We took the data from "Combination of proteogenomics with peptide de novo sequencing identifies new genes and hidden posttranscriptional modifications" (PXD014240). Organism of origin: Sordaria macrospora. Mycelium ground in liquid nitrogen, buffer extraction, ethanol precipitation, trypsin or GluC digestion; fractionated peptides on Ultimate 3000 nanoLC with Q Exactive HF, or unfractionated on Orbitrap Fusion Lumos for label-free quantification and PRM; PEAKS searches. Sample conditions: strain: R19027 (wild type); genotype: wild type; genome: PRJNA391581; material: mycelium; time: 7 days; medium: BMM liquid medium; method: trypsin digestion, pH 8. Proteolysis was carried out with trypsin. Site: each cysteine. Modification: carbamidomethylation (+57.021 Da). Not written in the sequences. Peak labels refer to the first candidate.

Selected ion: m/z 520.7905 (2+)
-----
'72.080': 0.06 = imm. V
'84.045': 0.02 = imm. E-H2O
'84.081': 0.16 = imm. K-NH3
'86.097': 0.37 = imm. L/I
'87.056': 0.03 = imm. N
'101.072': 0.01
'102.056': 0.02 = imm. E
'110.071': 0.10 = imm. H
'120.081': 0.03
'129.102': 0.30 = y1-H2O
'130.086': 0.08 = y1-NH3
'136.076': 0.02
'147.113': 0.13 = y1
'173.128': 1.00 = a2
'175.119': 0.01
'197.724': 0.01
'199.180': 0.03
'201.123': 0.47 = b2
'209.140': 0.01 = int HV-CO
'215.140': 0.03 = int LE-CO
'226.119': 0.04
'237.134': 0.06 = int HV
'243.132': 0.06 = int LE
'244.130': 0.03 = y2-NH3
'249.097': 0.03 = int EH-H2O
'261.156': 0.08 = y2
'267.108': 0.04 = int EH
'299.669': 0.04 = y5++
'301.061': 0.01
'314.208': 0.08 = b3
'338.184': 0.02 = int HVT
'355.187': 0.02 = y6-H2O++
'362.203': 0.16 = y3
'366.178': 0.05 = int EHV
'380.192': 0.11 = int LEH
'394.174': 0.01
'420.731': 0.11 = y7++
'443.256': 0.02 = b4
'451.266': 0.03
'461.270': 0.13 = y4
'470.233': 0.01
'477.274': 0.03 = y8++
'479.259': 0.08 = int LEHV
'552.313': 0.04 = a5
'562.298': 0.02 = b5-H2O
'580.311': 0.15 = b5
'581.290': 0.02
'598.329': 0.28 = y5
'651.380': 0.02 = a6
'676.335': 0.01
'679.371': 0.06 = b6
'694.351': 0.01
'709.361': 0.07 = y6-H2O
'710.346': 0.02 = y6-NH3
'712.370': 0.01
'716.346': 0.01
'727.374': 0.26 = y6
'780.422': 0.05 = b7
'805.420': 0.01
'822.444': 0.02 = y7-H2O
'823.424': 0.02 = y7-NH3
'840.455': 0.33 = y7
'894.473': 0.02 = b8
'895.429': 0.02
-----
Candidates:
#1 SLLEHVTNK (prob. 99%)
Formula: C45H77N13O15; Error: +0.2 ppm; Source protein: Trehalose-6-phosphate phosphatase (SMACR_07606, A0A8S9A197); Position in protein: 669-677; Species: Sordaria macrospora; Order not shown by the fragments: none